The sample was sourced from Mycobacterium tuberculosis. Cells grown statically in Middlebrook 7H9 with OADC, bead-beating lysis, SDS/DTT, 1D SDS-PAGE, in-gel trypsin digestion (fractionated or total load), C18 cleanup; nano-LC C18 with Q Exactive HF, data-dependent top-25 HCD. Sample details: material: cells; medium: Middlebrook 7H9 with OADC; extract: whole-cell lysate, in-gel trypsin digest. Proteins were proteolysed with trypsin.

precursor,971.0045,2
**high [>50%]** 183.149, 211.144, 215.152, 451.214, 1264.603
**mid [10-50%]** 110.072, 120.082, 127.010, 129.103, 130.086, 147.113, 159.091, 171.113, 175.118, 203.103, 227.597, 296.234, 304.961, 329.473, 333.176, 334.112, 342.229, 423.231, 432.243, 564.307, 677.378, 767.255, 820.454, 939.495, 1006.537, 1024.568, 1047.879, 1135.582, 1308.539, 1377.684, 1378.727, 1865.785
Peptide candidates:
  (pyro)-QELPLIEEWLQFVGEK (prob. 0.98)
Modifications: cyclisation to pyroglutamate on the N-terminus
Molecular formula: C92H137N19O27
Error: +0.7 ppm
Bond coverage: 9 of 15
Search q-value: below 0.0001
Protein match: Phosphoenolpyruvate carboxykinase [GTP] (pckG, P9WIH3)
Fragment matches: [(147.113, "y1"), (333.176, "y3"), (432.243, "y4"), (820.454, "y7"), (1006.537, "y8"), (1135.582, "y9"), (1264.603, "y10"), (1377.684, "y11"), (451.214, "b4"), (564.307, "b5"), (677.378, "b6"), (129.103, "y1-H2O"), (130.086, "y1-NH3"), (183.149, "internal LP-CO"), (211.144, "internal LP"), (120.082, "imm. F"), (159.091, "imm. W")]